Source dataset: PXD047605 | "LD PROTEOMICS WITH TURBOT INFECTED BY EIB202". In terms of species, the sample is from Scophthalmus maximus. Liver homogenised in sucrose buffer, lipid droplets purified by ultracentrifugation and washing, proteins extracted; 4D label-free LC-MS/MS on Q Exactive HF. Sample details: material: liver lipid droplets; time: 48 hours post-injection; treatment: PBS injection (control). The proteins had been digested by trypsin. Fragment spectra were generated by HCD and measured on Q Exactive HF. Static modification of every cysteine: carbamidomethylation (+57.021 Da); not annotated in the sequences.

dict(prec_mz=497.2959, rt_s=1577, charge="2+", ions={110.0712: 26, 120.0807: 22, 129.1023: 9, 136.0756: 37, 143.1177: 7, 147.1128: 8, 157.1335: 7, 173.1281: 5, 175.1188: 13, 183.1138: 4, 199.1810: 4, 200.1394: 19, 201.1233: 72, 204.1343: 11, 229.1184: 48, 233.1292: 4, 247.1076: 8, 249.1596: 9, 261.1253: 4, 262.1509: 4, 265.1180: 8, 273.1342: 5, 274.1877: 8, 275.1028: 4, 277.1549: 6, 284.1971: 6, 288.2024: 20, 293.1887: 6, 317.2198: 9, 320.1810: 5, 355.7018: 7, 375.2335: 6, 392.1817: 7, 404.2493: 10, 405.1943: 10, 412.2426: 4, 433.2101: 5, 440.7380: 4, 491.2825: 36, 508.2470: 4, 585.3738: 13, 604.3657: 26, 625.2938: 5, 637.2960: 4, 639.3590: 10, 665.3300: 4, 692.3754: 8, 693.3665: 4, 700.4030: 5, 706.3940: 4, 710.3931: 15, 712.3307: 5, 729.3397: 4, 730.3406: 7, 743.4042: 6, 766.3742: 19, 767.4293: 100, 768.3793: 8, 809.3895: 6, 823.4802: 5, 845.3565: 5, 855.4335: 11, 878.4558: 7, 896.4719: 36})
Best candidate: GLIAHVDLR
Assignment confidence: firm, 99%
Modifications: none | Molecular formula: C44H76N14O12 | Mass error: +0.5 ppm | Cleavages seen: 5 of 8 | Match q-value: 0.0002 | Precursor neutral mass: 992.577 Da
Marked peaks: 110.07 = immonium H, 143.12 = a2, 175.12 = y1, 284.20 = b3, 288.20 = y2, 320.18 = y5++, 355.70 = y6++, 412.24 = y7++, 639.36 = y5, 692.38 = y6-H2O, 693.37 = y6-NH3, 706.39 = b7, 710.39 = y6, 823.48 = y7